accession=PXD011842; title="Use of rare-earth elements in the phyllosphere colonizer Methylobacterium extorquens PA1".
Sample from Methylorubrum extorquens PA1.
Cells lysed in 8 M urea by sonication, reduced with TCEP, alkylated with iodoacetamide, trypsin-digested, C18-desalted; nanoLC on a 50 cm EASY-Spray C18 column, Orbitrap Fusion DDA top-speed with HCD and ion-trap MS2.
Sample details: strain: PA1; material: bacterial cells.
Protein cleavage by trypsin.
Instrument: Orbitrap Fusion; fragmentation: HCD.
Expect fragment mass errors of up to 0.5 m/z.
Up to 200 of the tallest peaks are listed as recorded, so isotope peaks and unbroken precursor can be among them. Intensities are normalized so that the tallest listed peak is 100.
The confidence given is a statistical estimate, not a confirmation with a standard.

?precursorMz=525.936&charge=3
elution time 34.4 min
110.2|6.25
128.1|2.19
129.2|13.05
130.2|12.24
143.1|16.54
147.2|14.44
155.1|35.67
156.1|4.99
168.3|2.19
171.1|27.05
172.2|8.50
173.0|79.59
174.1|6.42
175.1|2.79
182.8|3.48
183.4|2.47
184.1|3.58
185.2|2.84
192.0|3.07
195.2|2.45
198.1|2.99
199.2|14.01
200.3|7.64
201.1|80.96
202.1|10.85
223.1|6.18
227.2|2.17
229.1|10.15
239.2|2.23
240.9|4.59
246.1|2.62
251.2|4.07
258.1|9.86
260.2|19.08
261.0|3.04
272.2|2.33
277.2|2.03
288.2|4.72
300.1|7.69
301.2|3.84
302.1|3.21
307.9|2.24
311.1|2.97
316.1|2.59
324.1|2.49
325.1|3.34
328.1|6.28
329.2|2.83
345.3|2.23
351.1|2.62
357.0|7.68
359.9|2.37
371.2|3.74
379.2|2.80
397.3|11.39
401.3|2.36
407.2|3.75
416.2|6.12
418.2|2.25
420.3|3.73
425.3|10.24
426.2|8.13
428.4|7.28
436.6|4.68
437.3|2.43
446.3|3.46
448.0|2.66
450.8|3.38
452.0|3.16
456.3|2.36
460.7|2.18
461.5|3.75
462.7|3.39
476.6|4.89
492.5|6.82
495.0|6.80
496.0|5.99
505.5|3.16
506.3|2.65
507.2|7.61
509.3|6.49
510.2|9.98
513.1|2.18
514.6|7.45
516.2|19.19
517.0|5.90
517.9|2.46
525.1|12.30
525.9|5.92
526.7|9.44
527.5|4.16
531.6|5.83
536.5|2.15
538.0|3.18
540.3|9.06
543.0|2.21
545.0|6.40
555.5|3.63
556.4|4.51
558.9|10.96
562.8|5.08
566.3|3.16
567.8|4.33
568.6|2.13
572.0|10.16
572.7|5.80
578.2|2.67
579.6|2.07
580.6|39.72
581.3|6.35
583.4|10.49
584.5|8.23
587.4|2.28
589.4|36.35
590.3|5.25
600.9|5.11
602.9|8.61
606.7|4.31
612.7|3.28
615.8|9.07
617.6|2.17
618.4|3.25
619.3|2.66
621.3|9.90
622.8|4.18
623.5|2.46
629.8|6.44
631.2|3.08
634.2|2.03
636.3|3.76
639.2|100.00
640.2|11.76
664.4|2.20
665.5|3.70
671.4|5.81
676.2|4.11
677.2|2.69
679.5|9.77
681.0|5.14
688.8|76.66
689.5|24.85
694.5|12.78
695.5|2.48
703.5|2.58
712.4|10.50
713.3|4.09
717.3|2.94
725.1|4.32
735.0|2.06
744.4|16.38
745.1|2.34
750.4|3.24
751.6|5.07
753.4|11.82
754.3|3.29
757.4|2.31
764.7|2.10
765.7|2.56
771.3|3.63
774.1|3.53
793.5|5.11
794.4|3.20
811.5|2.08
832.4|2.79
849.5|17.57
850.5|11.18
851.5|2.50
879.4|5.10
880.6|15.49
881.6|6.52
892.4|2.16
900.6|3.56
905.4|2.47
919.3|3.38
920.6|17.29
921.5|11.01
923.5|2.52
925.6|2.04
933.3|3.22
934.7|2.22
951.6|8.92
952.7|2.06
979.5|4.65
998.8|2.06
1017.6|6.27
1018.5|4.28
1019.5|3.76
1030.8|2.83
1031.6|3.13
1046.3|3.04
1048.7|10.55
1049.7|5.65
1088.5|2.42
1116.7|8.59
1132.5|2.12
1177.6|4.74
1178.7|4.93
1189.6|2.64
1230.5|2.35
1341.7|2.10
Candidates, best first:
- AEVVEQAHEWHLK: 99%
Modified residues: none | Formula: C71H106N20O21 | Explained intensity: 39% | Measured neutral mass: 1574.786 Da | Residues whose order the peaks leave open: A1-E2
Assigned peaks: y1 +K = 147.2 | y2 +L = 260.2 | y3 +H = 397.3 | y3²⁺ = 199.2 | y4 +W = 583.4 | y5 +E = 712.4 | y6 +H = 849.5 | y6²⁺ = 425.3 | y7 +A = 920.6 | y8 +Q = 1048.7 | y9 +E = 1177.6 | y9²⁺ = 589.4 | y10²⁺ +V = 639.2 | y11²⁺ +V = 688.8 | b2 +AE = 201.1 | b3 +V = 300.1 | y1-H2O = 129.2 | y5-H2O = 694.5 | y11-H2O²⁺ = 679.5 | b5-H2O = 510.2 | a2 = 173.0 | y5-H2O M+1 = 695.5 | y5 M+1 = 713.3 | y6 M+1 = 850.5 | y7 M+1 = 921.5 | y8 M+1 = 1049.7